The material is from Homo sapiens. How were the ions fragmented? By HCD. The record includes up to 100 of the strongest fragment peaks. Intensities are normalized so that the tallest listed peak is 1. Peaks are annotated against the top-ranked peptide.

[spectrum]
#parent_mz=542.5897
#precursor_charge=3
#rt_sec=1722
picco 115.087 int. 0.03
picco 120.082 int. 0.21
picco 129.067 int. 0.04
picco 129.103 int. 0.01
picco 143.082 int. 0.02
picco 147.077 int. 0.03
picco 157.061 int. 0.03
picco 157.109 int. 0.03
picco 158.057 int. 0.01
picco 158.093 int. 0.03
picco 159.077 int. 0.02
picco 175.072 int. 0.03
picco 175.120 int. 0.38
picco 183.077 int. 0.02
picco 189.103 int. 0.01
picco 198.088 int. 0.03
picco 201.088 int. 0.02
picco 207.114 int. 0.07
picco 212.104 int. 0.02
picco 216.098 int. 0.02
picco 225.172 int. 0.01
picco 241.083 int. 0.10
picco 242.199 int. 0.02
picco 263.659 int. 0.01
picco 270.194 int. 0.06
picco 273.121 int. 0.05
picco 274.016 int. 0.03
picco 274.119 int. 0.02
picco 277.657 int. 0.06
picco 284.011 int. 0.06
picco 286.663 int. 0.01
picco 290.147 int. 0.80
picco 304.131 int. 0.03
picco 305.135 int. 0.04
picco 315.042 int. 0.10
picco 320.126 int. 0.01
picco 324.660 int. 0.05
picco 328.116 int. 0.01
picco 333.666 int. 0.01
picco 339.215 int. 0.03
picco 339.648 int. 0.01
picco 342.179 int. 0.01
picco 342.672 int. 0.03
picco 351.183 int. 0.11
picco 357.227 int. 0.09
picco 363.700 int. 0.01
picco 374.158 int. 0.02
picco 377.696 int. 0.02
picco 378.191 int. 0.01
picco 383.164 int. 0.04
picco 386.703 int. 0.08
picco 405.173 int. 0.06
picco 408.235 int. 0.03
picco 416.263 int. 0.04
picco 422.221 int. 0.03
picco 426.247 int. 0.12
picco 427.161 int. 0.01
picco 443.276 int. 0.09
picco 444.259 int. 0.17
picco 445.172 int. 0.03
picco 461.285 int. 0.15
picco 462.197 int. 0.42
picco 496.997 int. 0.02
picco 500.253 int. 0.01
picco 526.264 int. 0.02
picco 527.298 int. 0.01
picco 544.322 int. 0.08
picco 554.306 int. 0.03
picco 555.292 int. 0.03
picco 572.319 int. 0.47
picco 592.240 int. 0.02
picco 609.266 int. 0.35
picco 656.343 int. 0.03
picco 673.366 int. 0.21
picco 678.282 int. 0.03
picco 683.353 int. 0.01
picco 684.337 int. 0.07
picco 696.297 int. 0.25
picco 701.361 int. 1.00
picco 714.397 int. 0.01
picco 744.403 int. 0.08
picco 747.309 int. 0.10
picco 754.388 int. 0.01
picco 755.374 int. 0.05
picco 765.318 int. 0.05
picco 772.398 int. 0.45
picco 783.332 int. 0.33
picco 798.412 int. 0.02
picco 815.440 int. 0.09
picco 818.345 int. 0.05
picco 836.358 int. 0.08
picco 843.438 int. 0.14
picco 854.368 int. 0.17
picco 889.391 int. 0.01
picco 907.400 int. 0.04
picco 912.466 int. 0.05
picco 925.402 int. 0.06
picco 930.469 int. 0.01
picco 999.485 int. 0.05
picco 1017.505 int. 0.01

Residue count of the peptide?
Peptide length = 15 residues.

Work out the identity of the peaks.
175.120 is y1+ | 290.147 is y2+ | 405.173 is y3+ | 462.197 is y4+ | 609.266 is y5+ | 305.135 is y5++ | 696.297 is y6+ | 783.332 is y7+ | 854.368 is y8+ | 925.402 is y9+ | 270.194 is b2+ | 357.227 is b3+ | 444.259 is b4+ | 572.319 is b5+ | 286.663 is b5++ | 701.361 is b6+ | 351.183 is b6++ | 772.398 is b7+ | 386.703 is b7++ | 843.438 is b8+ | 422.221 is b8++ | 930.469 is b9+ | 1017.505 is b10+ | 157.109 is y1-H2O+ | 158.093 is y1-NH3+ | 273.121 is y2-NH3+ | 445.172 is y4-NH3+ | 592.240 is y5-NH3+ | 678.282 is y6-H2O+ | 339.648 is y6-H2O++ | 765.318 is y7-H2O+ | 383.164 is y7-H2O++ | 836.358 is y8-H2O+ | 907.400 is y9-H2O+ | 339.215 is b3-H2O+ | 426.247 is b4-H2O+ | 554.306 is b5-H2O+ | 555.292 is b5-NH3+ | 277.657 is b5-H2O++ | 683.353 is b6-H2O+ | 684.337 is b6-NH3+ | 342.179 is b6-H2O++ | 342.672 is b6-NH3++ | 754.388 is b7-H2O+ | 755.374 is b7-NH3+ | 377.696 is b7-H2O++ | 378.191 is b7-NH3++ | 912.466 is b9-H2O+ | 999.485 is b10-H2O+ | 500.253 is b10-H2O++ | 242.199 is a2+ | 416.263 is a4+ | 544.322 is a5+ | 673.366 is a6+ | 744.403 is a7+ | 815.440 is a8+ | 115.087 is AA-CO internal | 143.082 is AA internal | 147.077 is SS-CO internal | 157.061 is SS-H2O internal | 159.077 is AS internal | 175.072 is SS internal | 183.077 is EA-H2O internal | 198.088 is SQ-H2O internal | 201.088 is EA internal | 216.098 is SQ internal | 320.126 is FGD internal | 120.082 is imm(F)

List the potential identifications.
{"RLSSQEAASSFGDDR": "99%"}

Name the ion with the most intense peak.
m/z 701.361 corresponds to b6+, i.e. the first 6 residues (RLSSQE), charge 1+.

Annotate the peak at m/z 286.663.
m/z 286.663 is labelled b5++, which refers to the first 5 residues (RLSSQ), charge 2+.